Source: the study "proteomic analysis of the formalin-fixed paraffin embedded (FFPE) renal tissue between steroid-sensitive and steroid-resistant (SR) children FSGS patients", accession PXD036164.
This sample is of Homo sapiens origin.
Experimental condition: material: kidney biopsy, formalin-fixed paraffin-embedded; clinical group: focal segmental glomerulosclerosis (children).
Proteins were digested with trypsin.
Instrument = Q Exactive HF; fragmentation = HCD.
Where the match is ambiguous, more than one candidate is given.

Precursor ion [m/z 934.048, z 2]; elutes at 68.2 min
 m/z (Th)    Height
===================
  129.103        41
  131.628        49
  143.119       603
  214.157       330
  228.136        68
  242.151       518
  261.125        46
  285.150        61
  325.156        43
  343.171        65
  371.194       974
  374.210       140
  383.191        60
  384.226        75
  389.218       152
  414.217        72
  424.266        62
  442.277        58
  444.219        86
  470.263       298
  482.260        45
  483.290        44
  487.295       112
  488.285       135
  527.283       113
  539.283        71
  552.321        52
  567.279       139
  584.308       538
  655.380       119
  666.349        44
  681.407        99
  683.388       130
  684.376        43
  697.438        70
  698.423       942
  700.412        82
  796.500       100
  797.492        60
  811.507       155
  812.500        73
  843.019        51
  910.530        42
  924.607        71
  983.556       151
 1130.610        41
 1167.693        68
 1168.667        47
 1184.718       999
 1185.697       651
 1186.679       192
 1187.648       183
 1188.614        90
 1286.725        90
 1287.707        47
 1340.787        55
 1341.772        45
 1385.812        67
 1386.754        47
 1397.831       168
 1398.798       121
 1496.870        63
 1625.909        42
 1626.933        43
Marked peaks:
389.218 → y3 +NQK
488.285 → y4 +V
698.423 → y6 +PL
811.507 → y7 +L
1184.718 → y10 +PYL
1340.787 → y12 +GV
1397.831 → y13 +G
1496.870 → y14 +V
1625.909 → y15 +E
242.151 → b2 +[Carbamidomethyl]-IA
371.194 → b3 +E
470.263 → b4 +V
527.283 → b5 +G
584.308 → b6 +G
129.103 → y1-H2O
1167.693 → y10-NH3
143.119 → a1
214.157 → a2
261.125 → internal PY
374.210 → internal PYL
487.295 → internal PYLL
552.321 → internal PLVNQ
Peptide candidates: {"[Carbamidomethyl]-IAEVGGVPYLLPLVNQK": 0.70, "none of these": 0.30}